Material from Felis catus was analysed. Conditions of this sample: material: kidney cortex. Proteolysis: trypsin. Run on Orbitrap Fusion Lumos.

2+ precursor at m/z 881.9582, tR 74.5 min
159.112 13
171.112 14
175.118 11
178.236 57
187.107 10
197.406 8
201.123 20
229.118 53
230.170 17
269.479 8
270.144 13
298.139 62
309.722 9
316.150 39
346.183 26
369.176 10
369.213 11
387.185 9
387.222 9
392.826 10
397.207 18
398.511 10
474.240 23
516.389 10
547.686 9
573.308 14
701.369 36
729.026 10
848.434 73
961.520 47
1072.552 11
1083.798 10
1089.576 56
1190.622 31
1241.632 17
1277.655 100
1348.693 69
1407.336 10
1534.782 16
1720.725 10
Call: VESVASTQLFQVQGNR
Est. probability: 99%
PTMs: none
Calculated monoisotopic mass: 1761.9010 Da
From protein: Villin-1 (VIL1, A0ABI7YPH3)
Organism: Felis catus
Residues whose order the peaks leave open: V1-E2, S6-T7, G14-N15
Fragment annotation:
159.112 13 internal SV-28
171.112 14 internal VA
175.118 11 y1
178.236 57 ?
187.107 10 internal SV
197.406 8 ?
201.123 20 a2
229.118 53 b2
230.170 17 ?
269.479 8 ?
270.144 13 ?
298.139 62 b3-18
309.722 9 ?
316.150 39 b3
346.183 26 y3
369.176 10 ?
369.213 11 ?
387.185 9 internal ESVA
387.222 9 ?
392.826 10 ?
397.207 18 b4-18
398.511 10 ?
474.240 23 y4
516.389 10 ?
547.686 9 ?
573.308 14 y5
701.369 36 y6
729.026 10 ?
848.434 73 y7
961.520 47 y8
1072.552 11 y9-17
1083.798 10 ?
1089.576 56 y9
1190.622 31 ?
1241.632 17 ?
1277.655 100 y11
1348.693 69 y12
1407.336 10 ?
1534.782 16 y14
1720.725 10 ?